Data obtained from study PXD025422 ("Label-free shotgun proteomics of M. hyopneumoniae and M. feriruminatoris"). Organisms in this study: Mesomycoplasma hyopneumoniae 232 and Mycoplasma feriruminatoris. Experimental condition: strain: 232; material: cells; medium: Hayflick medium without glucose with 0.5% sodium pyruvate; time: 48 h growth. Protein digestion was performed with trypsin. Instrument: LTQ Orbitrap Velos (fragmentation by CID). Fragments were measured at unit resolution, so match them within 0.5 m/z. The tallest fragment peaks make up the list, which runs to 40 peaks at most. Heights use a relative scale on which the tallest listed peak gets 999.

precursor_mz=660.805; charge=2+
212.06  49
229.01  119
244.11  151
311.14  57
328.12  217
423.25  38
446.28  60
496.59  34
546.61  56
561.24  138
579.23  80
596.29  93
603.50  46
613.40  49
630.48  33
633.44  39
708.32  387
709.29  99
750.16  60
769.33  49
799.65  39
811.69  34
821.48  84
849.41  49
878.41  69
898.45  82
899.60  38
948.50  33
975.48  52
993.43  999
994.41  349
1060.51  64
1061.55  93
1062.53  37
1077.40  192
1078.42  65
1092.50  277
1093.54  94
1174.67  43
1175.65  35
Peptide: NNVN[Deamidated]GIFDSDPK [99%]
Chemical formula: C56H85N15O22 | Calculated monoisotopic mass: 1319.5994 Da | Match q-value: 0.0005 | From protein: Uridylate kinase (pyrH, Q600A4) | Residues: 161-172 | Precursor neutral mass: 1319.595 Da | Residues whose order the peaks leave open: S9-D10
Fragment annotation:
- 212.06: b2-NH3
- 229.01: b2
- 244.11: y2
- 311.14: b3-NH3
- 328.12: b3
- 446.28: y4
- 561.24: y5
- 596.29: b6-NH3
- 613.40: b6
- 708.32: y6
- 709.29: y6+i
- 821.48: y7
- 878.41: y8
- 975.48: y9-H2O
- 993.43: y9
- 994.41: y9+i
- 1060.51: b10-NH3
- 1077.40: b10
- 1078.42: b10+i
- 1092.50: y10
- 1093.54: y10+i
- 1174.67: b11
- 1175.65: b11+i